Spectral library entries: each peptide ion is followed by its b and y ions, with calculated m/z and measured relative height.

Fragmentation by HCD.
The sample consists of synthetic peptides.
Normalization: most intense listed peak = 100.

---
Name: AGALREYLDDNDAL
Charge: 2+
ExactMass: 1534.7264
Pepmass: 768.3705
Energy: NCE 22
moz: [132.102, 200.103, 203.139, 313.187, 318.166, 432.209, 469.288, 547.236, 552.770, 598.331, 609.791, 662.263, 667.305, 702.823, 761.394, 775.347, 874.478, 938.410, 989.505, 1104.532, 1218.575, 1333.602, 1404.639]
y: [4, 2, 12, 1, 3, 3, 4, 3, 4, 4, 6, 6, 100, 55, 12, 4, 19, 1, 7, 5, 4, 6, 2]
ann: ["y1", "b3", "y2", "b4", "y3", "y4", "b5", "y5", "b10^2", "b6", "b11^2", "y6", "b12^2", "b13^2", "b7", "y7", "b8", "y8", "b9", "b10", "b11", "b12", "b13"]

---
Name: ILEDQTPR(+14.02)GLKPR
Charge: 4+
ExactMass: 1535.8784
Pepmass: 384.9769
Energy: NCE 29
moz: [175.119, 227.175, 272.172, 279.852, 370.748, 394.563, 400.267, 419.275, 469.798, 475.272, 533.828, 570.372, 591.341, 655.862]
y: [6, 7, 12, 1, 3, 2, 3, 67, 36, 2, 51, 5, 100, 72]
ann: ["y1", "b2", "y2", "y7^3", "y6^2", "y10^3", "y3", "y7^2", "y8^2", "y12^3", "y9^2", "y5", "y10^2", "y11^2"]

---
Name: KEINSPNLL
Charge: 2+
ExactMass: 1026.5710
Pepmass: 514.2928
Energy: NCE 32
moz: [132.102, 245.186, 258.145, 335.182, 371.229, 392.203, 448.745, 456.282, 485.272, 572.304, 669.357, 783.400, 896.484]
y: [23, 13, 4, 4, 11, 4, 7, 7, 4, 30, 3, 100, 15]
ann: ["y1", "y2", "b2", "b6^2", "b3", "b7^2", "b8^2", "y4", "b4", "b5", "b6", "b7", "b8"]

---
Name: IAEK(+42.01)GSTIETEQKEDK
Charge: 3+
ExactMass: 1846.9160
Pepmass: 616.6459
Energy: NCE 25
moz: [147.113, 185.128, 262.140, 314.171, 439.217, 484.277, 503.738, 560.280, 610.804, 647.336, 654.320, 682.831, 729.378, 767.883, 776.378, 793.899, 832.405, 851.413, 867.923, 877.426, 1006.469, 1119.553, 1364.654]
y: [4, 28, 6, 4, 3, 8, 1, 1, 3, 1, 4, 52, 3, 36, 3, 4, 100, 2, 71, 5, 5, 1, 1]
ann: ["y1", "b2", "y2", "b3", "y7^2", "b4", "y8^2", "y9^2", "y10^2", "y5", "y11^2", "y12^2", "b7", "y13^2", "y6", "b14^2", "y14^2", "b15^2", "y15^2", "y7", "y8", "y9", "y12"]

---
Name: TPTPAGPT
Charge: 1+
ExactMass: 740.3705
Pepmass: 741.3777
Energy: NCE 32
moz: [199.108, 217.118, 274.140, 345.177, 397.208, 442.230, 525.267, 543.277]
y: [12, 22, 28, 10, 8, 100, 16, 23]
ann: ["b2", "y2", "y3", "y4", "b4", "y5", "b6", "y6"]

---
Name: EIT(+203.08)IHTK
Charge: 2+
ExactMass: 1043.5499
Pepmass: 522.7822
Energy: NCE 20
moz: [147.113, 243.134, 248.160, 385.219, 458.261, 498.303, 797.404, 802.430]
y: [3, 52, 18, 38, 4, 27, 5, 100]
ann: ["y1", "b2", "y2", "y3", "y6^2", "y4", "b5", "y5"]

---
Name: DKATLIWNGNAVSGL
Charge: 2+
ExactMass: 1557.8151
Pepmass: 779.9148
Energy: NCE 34
moz: [132.102, 189.123, 244.129, 276.155, 315.166, 375.224, 416.214, 500.267, 529.298, 557.288, 592.807, 617.325, 642.382, 714.367, 722.401, 828.461, 942.504, 999.526, 1113.569, 1184.606]
y: [100, 99, 27, 86, 26, 12, 22, 5, 45, 7, 20, 4, 64, 8, 8, 17, 10, 8, 11, 23]
ann: ["y1", "y2", "b2", "y3", "b3", "y4", "b4", "b9^2", "b5", "b10^2", "b11^2", "y7", "b6", "b14^2", "y14^2", "b7", "b8", "b9", "b10", "b11"]

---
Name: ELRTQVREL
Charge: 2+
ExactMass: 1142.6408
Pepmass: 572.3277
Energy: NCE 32
moz: [132.102, 243.134, 399.235, 417.246, 442.259, 451.264, 500.283, 506.780, 507.806, 628.341, 644.373, 727.410, 745.420]
y: [3, 10, 6, 8, 17, 28, 1, 24, 100, 7, 8, 12, 25]
ann: ["y1", "b2", "b3", "y3", "b7^2", "y7^2", "b4", "b8^2", "y8^2", "b5", "y5", "b6", "y6"]